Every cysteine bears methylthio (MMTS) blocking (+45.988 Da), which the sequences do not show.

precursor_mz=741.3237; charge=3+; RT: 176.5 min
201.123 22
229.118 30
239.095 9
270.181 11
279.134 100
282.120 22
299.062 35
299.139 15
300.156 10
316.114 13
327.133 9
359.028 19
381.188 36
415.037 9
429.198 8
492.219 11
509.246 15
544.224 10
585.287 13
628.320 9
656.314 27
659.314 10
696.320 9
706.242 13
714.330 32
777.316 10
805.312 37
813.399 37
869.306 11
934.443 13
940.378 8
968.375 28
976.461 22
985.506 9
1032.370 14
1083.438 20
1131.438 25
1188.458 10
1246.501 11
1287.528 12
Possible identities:
1) VEAEDLGVYYCFQGSHVPY - 0.99
Modifications: only the fixed ones | Chemical formula: C101H140N22O31S2 | Calculated mass: 2220.9496 Da | Precursor mass error: -0.2 ppm | Bonds covered: 11 of 18 | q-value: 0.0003 | Measured neutral mass: 2220.949 Da | Termini: one end was not made by the enzyme | Order not fixed by the main ion series: V1-E2, L6-G7, F12-Q13, G14-V17, P18-Y19
Peaks accounted for: 279.134 = y2, 659.314 = y6, 934.443 = y8, 1083.438 = y9, 1246.501 = y10, 229.118 = b2, 300.156 = b3, 429.198 = b4, 544.224 = b5, 714.330 = b7, 813.399 = b8, 976.461 = b9, 696.320 = b7-H2O, 201.123 = a2, 270.181 = internal LGV, 282.120 = internal GSH, 299.139 = internal YY-CO, 316.114 = internal AED, 327.133 = internal YY, 381.188 = internal GSHV

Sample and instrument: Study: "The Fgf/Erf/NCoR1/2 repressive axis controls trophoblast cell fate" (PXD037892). Sample: Mus musculus. The study asks how Fgf/Erk signalling inhibition in mouse trophoblast stem cells turns the repressor Erf into a partner of the NCoR1/2 co-repressor complex to drive differentiation. Flag-tagged Erf or Tbl1x was pulled down from nuclear extracts of PD0325901-treated cells and interactors were identified by mass spectrometry. These two runs are Tbl1x-3xFlag pull-downs after PD treatment. Recorded for this sample: strain: TSGFP trophoblast stem cell line; material: trophoblast stem cells; genotype: Tbl1x-3xFlag overexpression; treatment: PD0325901; dose: 3 µM; extract: anti-FLAG co-immunoprecipitation of nuclear extract, on-bead digest; method: Orbitrap Fusion Lumos. The peptides result from digestion with trypsin. The spectra were recorded with HCD fragmentation.